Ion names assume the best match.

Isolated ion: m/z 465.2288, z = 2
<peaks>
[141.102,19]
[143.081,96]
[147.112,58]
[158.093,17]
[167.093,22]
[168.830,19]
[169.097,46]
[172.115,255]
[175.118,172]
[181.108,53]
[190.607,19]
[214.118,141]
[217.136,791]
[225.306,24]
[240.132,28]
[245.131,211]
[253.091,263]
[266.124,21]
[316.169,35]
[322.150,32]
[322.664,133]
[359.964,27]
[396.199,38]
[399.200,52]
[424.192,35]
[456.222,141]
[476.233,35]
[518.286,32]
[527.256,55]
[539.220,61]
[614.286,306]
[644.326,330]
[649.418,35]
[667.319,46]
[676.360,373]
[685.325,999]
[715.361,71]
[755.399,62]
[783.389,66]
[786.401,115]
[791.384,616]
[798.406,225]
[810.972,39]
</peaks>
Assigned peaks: 147.112 = y1+ +K, 399.200 = y3+ +HD, 456.222 = y4+ +G, 527.256 = y5+ +A, 614.286 = y6+ +S, 685.325 = y7+ +A, 798.406 = y8+ +L, 245.131 = b2+ +ML, 316.169 = b3+ +A, 667.319 = y7-H2O+, 217.136 = a2+, 253.091 = int. HD, 266.124 = int. AGH
Candidate: MLASAGHDK 99%
Modifications: none
Theoretical neutral mass: 928.4437 Da
Error: -0.6 ppm
Share of listed intensity explained: 52%
Bond coverage: 7 of 8
Measured neutral mass: 928.443 Da
Residues whose order the peaks leave open: H7-D8

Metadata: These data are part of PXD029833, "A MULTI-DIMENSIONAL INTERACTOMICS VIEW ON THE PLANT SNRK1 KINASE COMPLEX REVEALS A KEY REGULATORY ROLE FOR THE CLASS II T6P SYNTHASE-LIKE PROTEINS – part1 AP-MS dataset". The analysed material came from Arabidopsis thaliana. The protease used was trypsin.